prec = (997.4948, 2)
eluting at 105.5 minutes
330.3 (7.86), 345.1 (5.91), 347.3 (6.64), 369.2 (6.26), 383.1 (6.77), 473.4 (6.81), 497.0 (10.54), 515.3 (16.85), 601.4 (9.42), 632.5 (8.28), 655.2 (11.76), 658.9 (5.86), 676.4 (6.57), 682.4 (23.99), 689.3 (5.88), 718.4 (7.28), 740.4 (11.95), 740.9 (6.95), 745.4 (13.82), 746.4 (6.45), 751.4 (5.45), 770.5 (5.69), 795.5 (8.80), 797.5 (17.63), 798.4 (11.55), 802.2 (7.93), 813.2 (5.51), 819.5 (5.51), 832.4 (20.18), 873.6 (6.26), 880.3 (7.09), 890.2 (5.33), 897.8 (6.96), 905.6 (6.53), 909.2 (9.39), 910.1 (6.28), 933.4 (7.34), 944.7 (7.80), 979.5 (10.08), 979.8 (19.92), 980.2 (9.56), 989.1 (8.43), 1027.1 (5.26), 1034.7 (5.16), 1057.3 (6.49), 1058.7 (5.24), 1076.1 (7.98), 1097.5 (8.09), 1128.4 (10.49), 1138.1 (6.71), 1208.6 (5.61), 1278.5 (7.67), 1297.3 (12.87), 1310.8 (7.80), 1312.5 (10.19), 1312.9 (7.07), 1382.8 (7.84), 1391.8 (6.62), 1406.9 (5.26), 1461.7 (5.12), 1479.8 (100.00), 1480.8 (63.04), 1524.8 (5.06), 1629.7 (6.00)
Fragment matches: y6 682.4; y7 797.5; y12 1382.8; y13 1479.8; y13(2+) 740.4; b3 330.3; b5 515.3; y14-H2O(2+) 795.5; b4-H2O 369.2; b13-H2O 1391.8; y7+i 798.4; y13+i 1480.8
Assignment: SELGQPPLDLFDPFGFSK
Confidence in the match: 0.90
Competing matches: none in contention
Modified residues: none
Chemical formula: C94H136N20O28
Calculated monoisotopic mass: 1992.9833 Da
Precursor mass error: -4.1 ppm
Intensity explained: 41%
Cleavages seen: 5 of 17
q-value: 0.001
Source protein: Chlorophyll a-b binding protein, chloroplastic (AB1Y20_001867, A0AB34J772)
Position in protein: 176-193
Observed mass: 1992.975 Da
Order not shown by the fragments: S1-L3, G4-Q5, P7-F11, P13-K18

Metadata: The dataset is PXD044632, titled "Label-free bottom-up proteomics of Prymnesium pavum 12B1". The sample originates from Prymnesium parvum. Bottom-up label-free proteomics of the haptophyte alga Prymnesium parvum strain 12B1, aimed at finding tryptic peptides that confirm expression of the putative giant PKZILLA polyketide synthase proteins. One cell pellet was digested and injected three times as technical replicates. Peptides were generated by digestion with trypsin. The instrument in this experiment was Orbitrap Fusion; ions were fragmented by CID. Low-resolution MS/MS; allow 0.5 m/z on fragment masses.